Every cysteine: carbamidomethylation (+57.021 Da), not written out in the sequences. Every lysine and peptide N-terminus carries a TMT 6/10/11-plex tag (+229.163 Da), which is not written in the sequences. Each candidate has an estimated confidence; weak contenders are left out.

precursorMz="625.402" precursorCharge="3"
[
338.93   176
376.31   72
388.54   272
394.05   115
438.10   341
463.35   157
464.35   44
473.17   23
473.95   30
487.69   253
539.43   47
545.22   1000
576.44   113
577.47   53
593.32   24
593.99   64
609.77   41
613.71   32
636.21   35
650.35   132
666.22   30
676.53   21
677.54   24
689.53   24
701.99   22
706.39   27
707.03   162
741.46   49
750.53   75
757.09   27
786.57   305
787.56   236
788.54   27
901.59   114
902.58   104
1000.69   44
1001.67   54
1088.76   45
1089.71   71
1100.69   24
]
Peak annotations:
* 545.22 = b8++
* 438.10 = b6++
* 786.57 = y5+
* 388.54 = b5++
* 487.69 = b7++
* 338.93 = b4++
* 463.35 = y2+
* 650.35 = b10++
* 394.05 = y5++
* 901.59 = y6+
* 576.44 = y3+
* 376.31 = y1+
* 577.47 = y3+ 13C
* 539.43 = b3+
* 1088.76 = b8+
* 1000.69 = y7+
* 464.35 = y2+ 13C
* 706.39 = b11++
* 689.53 = y4+
* 593.32 = b9++
* 676.53 = b4+
Top hit: LPVHVVVDPILSK
How sure: 0.99
Molecular formula: C83[13C]8H154N18[15N]2O21 | Calculated mass: 1873.1807 Da | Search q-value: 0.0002 | From protein: DNA repair and recombination protein RAD54-like (RAD54L, Q92698) | Position in protein: 139-151 | Organism: Homo sapiens

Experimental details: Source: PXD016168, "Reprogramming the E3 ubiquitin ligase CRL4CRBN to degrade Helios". The sample was prepared from Homo sapiens. Sample conditions: run type: fraction series; strain: Jurkat; material: cells; health: T-cell acute lymphoblastic leukemia cell line; time: 4 hours; tmt channels: vehicle (DMSO) x3, ALV1 1 µM, ALV2 1 µM; fraction: 7. The sample was digested using trypsin. Instrument: Orbitrap Fusion Lumos (fragmentation by CID). Fragment m/z values are accurate only to about 0.5.